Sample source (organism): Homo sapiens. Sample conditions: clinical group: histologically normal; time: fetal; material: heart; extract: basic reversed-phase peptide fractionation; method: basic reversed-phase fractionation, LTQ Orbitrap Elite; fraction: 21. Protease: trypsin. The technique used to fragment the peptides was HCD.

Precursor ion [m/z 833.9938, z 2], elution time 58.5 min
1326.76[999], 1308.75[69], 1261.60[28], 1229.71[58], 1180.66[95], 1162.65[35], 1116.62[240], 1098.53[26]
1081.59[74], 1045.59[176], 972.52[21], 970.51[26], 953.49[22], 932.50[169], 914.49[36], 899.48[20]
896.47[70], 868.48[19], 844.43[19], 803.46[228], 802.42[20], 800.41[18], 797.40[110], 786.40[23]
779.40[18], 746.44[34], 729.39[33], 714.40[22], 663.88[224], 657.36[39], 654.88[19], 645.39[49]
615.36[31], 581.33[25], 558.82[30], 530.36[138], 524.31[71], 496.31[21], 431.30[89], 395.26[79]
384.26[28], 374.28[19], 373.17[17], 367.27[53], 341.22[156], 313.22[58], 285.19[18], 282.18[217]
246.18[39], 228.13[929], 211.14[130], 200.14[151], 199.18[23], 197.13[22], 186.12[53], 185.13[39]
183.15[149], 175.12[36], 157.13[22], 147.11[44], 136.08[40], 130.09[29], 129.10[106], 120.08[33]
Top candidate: (+43.01)-ALIPLALEGTDVGKVK (confident, 99%)
Elemental formula: C75H131N19O23
Calculated monoisotopic mass: 1665.9665 Da
Mass error: +3.9 ppm
Matched intensity: 84%
Cleavages seen: 14 of 15
Protein match: Protein unc-45 homolog B (UNC45B, Q8IWX7)
Protein positions: 678-693
Taxon: Homo sapiens
Precursor neutral mass: 1665.973 Da
Order not fixed by the main ion series: A1-L2
Labelled peaks: 129.10: y1-H2O, 130.09: y1-NH3, 147.11: y1, 157.13: internal-LA-CO, 183.15: internal-IP-CO, 185.13: internal-LA, 186.12: internal-GK, 200.14: a2, 211.14: internal-IP, 228.13: b2, 246.18: y2, 282.18: internal-PLA, 285.19: internal-VGK, 313.22: a3, 341.22: b3, 373.17: internal-GTDV, 374.28: y3, 384.26: internal-VGKV, 395.26: internal-IPLA, 431.30: y4, 524.31: internal-PLALE, 530.36: y5, 558.82: y11^2, 581.33: internal-PLALEG, 615.36: y12^2, 645.39: y6, 654.88: y13-H2O^2, 663.88: y13^2, 746.44: y7, 803.46: y8, 914.49: y9-H2O, 932.50: y9, 1045.59: y10, 1116.62: y11, 1229.71: y12, 1308.75: y13-H2O, 1326.76: y13